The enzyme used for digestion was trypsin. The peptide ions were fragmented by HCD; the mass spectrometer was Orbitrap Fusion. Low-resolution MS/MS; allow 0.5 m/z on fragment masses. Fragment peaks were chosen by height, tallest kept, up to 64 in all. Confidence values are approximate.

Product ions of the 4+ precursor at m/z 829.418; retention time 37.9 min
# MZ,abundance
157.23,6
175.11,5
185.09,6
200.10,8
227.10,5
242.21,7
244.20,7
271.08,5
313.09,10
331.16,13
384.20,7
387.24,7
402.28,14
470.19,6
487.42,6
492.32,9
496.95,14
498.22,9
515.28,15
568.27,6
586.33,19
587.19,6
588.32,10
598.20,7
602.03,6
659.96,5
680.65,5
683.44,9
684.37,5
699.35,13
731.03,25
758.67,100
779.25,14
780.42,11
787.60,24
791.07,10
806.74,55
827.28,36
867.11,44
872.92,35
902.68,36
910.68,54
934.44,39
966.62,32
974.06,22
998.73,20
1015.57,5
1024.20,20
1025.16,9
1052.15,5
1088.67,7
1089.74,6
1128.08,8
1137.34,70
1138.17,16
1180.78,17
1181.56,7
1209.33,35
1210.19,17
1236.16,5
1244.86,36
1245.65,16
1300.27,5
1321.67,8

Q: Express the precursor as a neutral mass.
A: Computed: 3313.643 Da. Method: (m/z − 1.00728) × 4.

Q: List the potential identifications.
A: MAQALALQAGSPEDGAPPRGSESTPDSLHKAPK
Confidence: secure
Competing matches: none close

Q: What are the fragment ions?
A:
ion	m/z
a2	175.11
b2-H2O	185.09
y2-NH3	227.10
y2	244.20
b3-H2O	313.09
b3	331.16
b4-H2O	384.20
b4	402.28
y9^2+	496.95
b5-NH3	498.22
b5	515.28
b6-H2O	568.27
b6	586.33
b6 isotope	587.19
y20^3+ or b14-H2O^2+	683.44
b7	699.35
y22^3+	758.67
y23^3+	787.60
y24^3+	806.74
b8	827.28
y26^3+	872.92
y17^2+	902.68
y27^3+	910.68
y28^3+	934.44
y19^2+	966.62
y20^2+	1024.20
y21^2+	1088.67
y22-H2O^2+	1128.08
y22^2+	1137.34
y11 or y23^2+	1180.78
y24^2+	1209.33
y25^2+	1244.86

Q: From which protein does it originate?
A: Liprin-alpha-3 (Ppfia3, P60469), residues 727 to 759.